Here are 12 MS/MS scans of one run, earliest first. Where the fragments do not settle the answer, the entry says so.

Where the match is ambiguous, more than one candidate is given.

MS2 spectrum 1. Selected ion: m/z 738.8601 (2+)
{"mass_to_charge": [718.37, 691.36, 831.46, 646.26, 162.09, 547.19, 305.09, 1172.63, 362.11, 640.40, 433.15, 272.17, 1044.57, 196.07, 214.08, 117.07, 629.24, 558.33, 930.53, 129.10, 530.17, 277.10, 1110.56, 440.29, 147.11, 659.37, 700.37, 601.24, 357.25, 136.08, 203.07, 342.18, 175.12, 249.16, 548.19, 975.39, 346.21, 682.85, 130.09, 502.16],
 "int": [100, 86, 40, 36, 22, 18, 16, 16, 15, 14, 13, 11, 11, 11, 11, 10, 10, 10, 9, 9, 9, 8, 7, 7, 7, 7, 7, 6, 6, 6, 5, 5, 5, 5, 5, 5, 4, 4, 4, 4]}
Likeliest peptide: [+57.0215]-SC[+57.0215]GANVIPSSTGAAK
Estimated probability: 85%
Identified fragments:
718.37  y_8
831.46  y_9
646.26  b_6
547.19  b_5
305.09  b_2
1172.63  y_13
362.11  b_3
433.15  b_4
1044.57  y_11
117.07  a_1
629.24  b_6-NH3
930.53  y_10
129.10  y_1-H2O
530.17  b_5-NH3
277.10  a_2
147.11  y_1
342.18  int(GANV)
346.21  y_4
130.09  y_1-NH3

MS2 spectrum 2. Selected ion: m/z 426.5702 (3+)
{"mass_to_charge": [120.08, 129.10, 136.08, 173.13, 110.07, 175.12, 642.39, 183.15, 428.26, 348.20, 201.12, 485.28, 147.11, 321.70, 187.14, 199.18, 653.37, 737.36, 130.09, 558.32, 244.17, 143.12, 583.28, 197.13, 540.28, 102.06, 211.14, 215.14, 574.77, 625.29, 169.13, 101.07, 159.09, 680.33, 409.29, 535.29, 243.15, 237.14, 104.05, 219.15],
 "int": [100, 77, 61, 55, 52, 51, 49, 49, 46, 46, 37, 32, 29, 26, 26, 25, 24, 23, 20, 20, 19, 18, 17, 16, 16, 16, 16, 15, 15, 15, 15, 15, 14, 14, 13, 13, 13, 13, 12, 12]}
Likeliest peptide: no reliable match

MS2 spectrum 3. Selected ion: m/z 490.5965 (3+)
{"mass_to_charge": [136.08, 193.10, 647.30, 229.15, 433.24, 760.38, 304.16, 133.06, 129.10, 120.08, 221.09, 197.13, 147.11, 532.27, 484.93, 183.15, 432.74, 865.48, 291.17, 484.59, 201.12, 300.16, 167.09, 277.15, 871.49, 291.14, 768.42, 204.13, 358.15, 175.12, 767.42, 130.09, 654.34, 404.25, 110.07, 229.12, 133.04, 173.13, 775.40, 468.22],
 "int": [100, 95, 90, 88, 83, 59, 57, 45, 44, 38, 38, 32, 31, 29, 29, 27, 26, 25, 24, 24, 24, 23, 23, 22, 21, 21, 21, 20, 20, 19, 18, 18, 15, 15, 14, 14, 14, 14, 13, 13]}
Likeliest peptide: QLYH[+57.0215]PEQLISGK
Estimated probability: 25%
Next best: [+57.0215]-QLYHPEQLISGK, 15%
The doubt is over which residue is modified.
Identified fragments (best match):
136.08  immonium Y
129.10  y_1-H2O
147.11  y_1
484.93  precursor-NH3+++
291.17  y_3
484.59  precursor-H2O+++
871.49  y_8
291.14  b_4-H2O++
204.13  y_2
130.09  y_1-NH3
404.25  y_4
110.07  immonium H
468.22  b_7-H2O++

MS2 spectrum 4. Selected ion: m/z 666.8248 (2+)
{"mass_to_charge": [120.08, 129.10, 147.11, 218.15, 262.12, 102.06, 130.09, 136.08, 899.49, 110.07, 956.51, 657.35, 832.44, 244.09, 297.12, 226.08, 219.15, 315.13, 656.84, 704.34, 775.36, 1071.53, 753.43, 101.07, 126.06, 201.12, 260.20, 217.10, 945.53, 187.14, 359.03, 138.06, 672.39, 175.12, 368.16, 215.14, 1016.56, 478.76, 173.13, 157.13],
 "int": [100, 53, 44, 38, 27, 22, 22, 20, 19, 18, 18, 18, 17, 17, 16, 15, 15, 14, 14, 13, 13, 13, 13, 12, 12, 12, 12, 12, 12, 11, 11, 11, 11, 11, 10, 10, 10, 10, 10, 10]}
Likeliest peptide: FNDPEVQAD[+57.0215]LK
Estimated probability: 20%
Next best: FNDPE[+57.0215]VQADLK, 20%
The doubt is over which residue is modified.
Identified fragments (best match):
120.08  immonium F
129.10  y_1-H2O
147.11  y_1
262.12  b_2
102.06  immonium E
130.09  y_1-NH3
956.51  y_8
1071.53  y_9
101.07  immonium Q
260.20  y_2
478.76  y_8++

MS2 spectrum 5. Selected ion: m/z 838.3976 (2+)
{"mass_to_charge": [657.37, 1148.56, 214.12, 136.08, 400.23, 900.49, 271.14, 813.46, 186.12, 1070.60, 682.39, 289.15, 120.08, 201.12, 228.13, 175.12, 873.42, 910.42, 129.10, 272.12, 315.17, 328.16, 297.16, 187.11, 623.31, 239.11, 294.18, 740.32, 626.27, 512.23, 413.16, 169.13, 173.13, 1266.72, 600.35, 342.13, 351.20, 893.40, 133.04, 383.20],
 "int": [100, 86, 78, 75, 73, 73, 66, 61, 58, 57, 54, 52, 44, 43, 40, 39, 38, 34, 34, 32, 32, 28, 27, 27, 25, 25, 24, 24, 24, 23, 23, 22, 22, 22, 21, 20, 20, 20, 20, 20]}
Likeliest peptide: NVNPDEAVAYGASVQAA
Estimated probability: 90%
Identified fragments:
214.12  b_2
136.08  immonium Y
271.14  y_3-H2O
186.12  a_2
289.15  y_3
910.42  b_9
272.12  y_3-NH3
315.17  int(SVQ)
328.16  b_3
297.16  int(SVQ-H2O)
740.32  b_7
512.23  int(PDEAV)
413.16  int(PDEA)
342.13  int(PDE)
893.40  b_9-NH3

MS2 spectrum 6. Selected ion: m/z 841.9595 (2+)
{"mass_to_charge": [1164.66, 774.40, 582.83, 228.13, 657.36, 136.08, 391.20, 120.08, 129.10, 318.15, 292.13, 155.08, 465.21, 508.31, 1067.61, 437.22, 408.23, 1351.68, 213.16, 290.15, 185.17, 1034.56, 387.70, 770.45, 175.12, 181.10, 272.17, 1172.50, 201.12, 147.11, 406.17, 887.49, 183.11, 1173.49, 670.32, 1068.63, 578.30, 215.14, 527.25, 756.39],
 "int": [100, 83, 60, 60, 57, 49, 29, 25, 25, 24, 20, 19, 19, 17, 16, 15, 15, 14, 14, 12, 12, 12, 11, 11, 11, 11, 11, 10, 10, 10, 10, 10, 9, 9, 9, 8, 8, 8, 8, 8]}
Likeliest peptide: INYQPPTVIPGGDLAK
Estimated probability: 90%
Identified fragments:
1164.66  y_12
582.83  y_12++
228.13  b_2
657.36  y_7
136.08  immonium Y
391.20  b_3
129.10  y_1-H2O
292.13  int(YQ)
155.08  int(PG)
508.31  int(PPTVI)
1067.61  y_11
213.16  int(VI)
185.17  int(VI-CO)
770.45  y_8
201.12  y_2-NH3
147.11  y_1
406.17  int(NYQ)

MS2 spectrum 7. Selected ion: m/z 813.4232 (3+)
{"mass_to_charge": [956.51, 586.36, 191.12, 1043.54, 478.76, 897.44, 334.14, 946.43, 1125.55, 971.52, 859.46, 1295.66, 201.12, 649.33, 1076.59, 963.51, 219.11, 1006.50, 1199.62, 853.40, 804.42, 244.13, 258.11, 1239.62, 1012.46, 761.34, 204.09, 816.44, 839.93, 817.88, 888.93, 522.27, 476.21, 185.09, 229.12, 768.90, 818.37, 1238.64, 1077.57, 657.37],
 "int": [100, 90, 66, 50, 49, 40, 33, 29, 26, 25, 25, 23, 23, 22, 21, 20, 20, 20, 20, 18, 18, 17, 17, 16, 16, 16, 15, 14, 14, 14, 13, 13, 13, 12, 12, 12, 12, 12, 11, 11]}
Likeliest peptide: VKETEFYDLLGVSPSADPQTIK picked at isotope +1
Estimated probability: 90%
Identified fragments:
956.51  y_9
586.36  y_5
1043.54  y_10
478.76  y_9++
897.44  b_7
1125.55  b_9
859.46  y_8
1295.66  b_11
201.12  int(DL-CO)
1199.62  y_12
244.13  int(GVS)
1012.46  b_8
522.27  y_10++
185.09  int(SP)
229.12  int(DL)
1238.64  b_10

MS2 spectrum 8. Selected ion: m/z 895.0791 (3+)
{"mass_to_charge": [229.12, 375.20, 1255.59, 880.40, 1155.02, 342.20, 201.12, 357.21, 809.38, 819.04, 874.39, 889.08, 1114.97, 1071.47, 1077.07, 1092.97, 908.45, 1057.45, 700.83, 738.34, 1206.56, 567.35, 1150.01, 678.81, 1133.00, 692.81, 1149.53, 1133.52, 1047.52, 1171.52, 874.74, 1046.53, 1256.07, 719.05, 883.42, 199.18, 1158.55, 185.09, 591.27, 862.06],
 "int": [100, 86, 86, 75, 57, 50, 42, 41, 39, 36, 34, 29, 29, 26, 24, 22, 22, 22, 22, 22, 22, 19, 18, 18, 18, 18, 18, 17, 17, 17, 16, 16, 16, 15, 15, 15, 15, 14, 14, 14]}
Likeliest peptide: VEIIANEQGAYTTPSYVAFTDAER + a calcium ion in place of two protons (+37.947 Da) (site open)
Estimated probability: 40%
Identified fragments:
229.12  b_2
375.20  y_3
1255.59  y_11
342.20  b_3
201.12  a_2
809.38  y_7
819.04  y_22+++
889.08  precursor-H2O+++
1114.97  y_20++
908.45  y_8
738.34  y_6
1171.52  y_21++
1158.55  y_10
185.09  int(PS)
591.27  y_5
862.06  y_23+++

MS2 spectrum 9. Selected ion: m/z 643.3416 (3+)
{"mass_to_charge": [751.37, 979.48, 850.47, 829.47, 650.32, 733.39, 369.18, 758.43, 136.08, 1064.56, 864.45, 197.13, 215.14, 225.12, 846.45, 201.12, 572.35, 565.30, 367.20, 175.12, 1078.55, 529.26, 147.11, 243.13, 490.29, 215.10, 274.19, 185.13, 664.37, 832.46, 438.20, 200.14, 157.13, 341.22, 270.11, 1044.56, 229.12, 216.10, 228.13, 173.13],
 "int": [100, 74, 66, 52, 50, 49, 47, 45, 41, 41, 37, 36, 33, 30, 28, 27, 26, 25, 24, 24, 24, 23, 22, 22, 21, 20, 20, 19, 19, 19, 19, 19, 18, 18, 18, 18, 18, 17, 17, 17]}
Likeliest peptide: VPVPD[+57.0215]VSVVDLTC[+57.0215]TLEK
Estimated probability: 70%
Identified fragments:
751.37  y_6
979.48  y_8
850.47  b_8
650.32  y_5
733.39  b_7-H2O
369.18  int(VPD[+57.0215])
1064.56  b_10
864.45  y_7
197.13  b_2
215.14  int(LT)
225.12  int(LE-H2O)
201.12  int(DL-CO)
565.30  b_5
1078.55  y_9
147.11  y_1
243.13  int(LE)
490.29  y_4
215.10  int(VD)
664.37  b_6
832.46  b_8-H2O
270.11  int(PD[+57.0215])
229.12  int(DL)

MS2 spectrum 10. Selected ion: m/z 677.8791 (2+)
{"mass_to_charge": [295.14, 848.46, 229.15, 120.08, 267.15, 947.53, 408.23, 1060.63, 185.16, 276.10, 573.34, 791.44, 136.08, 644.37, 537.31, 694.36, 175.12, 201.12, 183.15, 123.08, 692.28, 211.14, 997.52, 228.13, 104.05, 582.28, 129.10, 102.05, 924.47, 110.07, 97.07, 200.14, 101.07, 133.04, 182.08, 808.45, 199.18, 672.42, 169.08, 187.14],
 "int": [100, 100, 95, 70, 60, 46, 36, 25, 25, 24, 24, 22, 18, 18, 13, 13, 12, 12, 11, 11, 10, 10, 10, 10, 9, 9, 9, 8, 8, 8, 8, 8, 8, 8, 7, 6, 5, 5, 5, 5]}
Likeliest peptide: FFLVGFAPLTSR
Estimated probability: 99%
Identified fragments:
295.14  b_2
848.46  y_8
120.08  immonium F
267.15  a_2
947.53  y_9
408.23  b_3
573.34  y_5
791.44  y_7
644.37  y_6
175.12  y_1
183.15  int(PL-CO)
211.14  int(PL)

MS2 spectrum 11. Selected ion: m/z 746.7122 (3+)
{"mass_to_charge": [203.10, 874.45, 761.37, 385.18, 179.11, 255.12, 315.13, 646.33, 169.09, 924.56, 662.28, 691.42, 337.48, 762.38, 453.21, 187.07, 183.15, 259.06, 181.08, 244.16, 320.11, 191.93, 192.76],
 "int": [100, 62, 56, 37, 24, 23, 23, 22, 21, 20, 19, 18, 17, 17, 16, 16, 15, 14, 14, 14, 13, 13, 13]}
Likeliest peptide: DAQFAELTSSLSLLDQIEEK picked at isotope +1
Estimated probability: 90%
Identified fragments:
203.10  y_3++
874.45  y_7
761.37  y_6
315.13  b_3
662.28  b_6
187.07  b_2

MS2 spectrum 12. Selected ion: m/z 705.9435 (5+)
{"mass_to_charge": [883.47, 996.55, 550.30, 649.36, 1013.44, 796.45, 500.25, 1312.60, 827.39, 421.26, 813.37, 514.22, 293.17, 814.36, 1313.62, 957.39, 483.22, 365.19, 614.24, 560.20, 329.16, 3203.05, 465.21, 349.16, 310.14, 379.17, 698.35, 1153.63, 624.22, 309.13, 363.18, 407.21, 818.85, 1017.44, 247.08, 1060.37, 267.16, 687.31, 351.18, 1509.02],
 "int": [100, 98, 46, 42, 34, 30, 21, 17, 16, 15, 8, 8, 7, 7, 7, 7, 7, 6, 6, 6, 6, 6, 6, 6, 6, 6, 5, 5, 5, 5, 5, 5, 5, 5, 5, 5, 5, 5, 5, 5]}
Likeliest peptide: SLGQNPTEADLADMINSIDTDGNGVISFVEFVR picked at isotope +1
Estimated probability: 90%
Identified fragments:
883.47  y_7
996.55  y_8
550.30  y_4
649.36  y_5
1013.44  b_10
796.45  y_6
500.25  b_5
1312.60  b_13
827.39  b_8
421.26  y_3
514.22  int(PTEAD)
483.22  b_5-NH3
698.35  b_7
247.08  int(DM)

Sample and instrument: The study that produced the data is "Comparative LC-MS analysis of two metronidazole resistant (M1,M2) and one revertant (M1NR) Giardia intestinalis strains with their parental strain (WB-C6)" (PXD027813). The sample comes from Giardia lamblia ATCC 50803. The sample: material: trophozoite cells; medium: TYI-S-33; strain: WB-C6; genotype: parental, metronidazole sensitive. Proteins were digested with trypsin. Spectra were recorded on Q Exactive Plus using HCD fragmentation.